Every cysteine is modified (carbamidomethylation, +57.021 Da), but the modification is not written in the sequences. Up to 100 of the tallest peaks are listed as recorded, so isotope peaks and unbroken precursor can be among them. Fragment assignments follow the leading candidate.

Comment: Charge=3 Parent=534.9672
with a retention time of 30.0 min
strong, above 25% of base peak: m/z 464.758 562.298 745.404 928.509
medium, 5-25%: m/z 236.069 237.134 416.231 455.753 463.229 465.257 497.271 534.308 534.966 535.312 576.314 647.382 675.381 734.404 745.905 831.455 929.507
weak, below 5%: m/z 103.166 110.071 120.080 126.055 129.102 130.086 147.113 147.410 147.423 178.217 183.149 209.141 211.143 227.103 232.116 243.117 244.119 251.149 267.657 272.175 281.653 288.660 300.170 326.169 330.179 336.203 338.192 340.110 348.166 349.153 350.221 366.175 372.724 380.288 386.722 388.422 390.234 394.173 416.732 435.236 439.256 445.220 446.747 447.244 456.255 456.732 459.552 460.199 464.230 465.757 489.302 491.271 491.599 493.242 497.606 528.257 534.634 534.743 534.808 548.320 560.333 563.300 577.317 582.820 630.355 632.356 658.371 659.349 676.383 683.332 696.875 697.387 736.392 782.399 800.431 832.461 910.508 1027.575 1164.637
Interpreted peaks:
147.113 y1
390.234 y4
489.302 y5
560.333 y6
734.404 y8
831.455 y9
416.231 y9++
928.509 y10
464.758 y10++
1027.575 y11
1164.637 y12
582.820 y12++
632.356 y13++
696.875 y14++
745.404 y15++
497.271 y15+++
211.143 b2
439.256 b4
576.314 b5
288.660 b5++
675.381 b6
338.192 b6++
386.722 b7++
129.102 y1-H2O
130.086 y1-NH3
455.753 y10-H2O++
736.392 y15-H2O++
183.149 a2
548.320 a5
647.382 a6
534.966 parent+++
209.141 int. VH-CO
227.103 int. PE
237.134 int. VH
326.169 int. PEV
336.203 int. VHV
348.166 int. EVH-H2O
366.175 int. EVH
463.229 int. PEVH
562.298 int. PEVHV
659.349 int. PEVHVP
110.071 H immonium
416.732 y9++ iso1
456.255 y10-H2O++ iso1
464.230 int. PEVH iso1
465.257 y10++ iso1
465.757 y10++ iso2
497.606 y15+++ iso1
563.300 int. PEVHV iso1
577.317 b5 iso1
676.383 b6 iso1
697.387 y14++ iso1
745.905 y15++ iso1
832.461 y9 iso1
929.507 y10 iso1
Top candidate: IPEVHVPPSSAVSGVK
Confidence in the match: 0.99
Mods: none; Chemical formula: C72H119N19O22; Calculated monoisotopic mass: 1601.8777 Da; Mass error: +1.3 ppm; Matched intensity: 84%; Bonds covered: 12 of 15; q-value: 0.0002; Order not shown by the fragments: S13-V15

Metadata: Experimental condition: run type: standard; material: synthetic tryptic peptide pool. The measurements used Orbitrap Fusion ETD as the mass spectrometer and HCD for fragmentation. These are synthetic peptides, not a digest.